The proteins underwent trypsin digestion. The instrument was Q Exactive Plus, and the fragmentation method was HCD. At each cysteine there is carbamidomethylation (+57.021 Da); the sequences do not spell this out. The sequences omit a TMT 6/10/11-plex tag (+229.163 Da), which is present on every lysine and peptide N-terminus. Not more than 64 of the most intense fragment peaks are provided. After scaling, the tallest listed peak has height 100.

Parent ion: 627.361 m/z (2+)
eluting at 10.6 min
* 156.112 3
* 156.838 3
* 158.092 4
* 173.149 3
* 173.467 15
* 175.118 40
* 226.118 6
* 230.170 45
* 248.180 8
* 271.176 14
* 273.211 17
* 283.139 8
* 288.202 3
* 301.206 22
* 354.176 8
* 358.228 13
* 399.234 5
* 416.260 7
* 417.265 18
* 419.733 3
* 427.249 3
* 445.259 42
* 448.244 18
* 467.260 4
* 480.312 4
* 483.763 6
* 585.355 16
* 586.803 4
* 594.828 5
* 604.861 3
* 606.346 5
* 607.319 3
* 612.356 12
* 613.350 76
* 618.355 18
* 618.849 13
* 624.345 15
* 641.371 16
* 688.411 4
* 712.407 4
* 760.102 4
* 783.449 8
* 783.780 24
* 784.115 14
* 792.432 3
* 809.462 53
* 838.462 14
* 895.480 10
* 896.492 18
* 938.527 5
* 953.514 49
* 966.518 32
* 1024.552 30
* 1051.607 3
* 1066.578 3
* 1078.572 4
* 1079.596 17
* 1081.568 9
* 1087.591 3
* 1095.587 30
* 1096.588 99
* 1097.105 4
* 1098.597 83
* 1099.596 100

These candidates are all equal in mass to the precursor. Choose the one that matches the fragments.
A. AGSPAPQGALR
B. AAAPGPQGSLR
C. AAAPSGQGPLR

Candidate A: AGSPAPQGALR.

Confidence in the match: near certain, 99%
Peak labels:
ion	m/z
y1-NH3	158.092
y1	175.118
internal PQ	226.118
cleaved tag	230.170
y2-NH3	271.176
a1	273.211
internal PQG	283.139
y2	288.202
b1	301.206
internal APQG	354.176
b2	358.228
y4-NH3	399.234
y4	416.260
a3	417.265
b3-H2O	427.249
b3	445.259
internal PQGAL	467.260
a5	585.355
b5	613.350
p-H2O++	618.355
p-NH3++	618.849
y6-NH3	624.345
y6	641.371
y7	712.407
y8-NH3	792.432
y8	809.462
b7	838.462
b8	895.480
y9	896.492
a9	938.527
y10	953.514
b9	966.518
a10	1051.607
b10	1079.596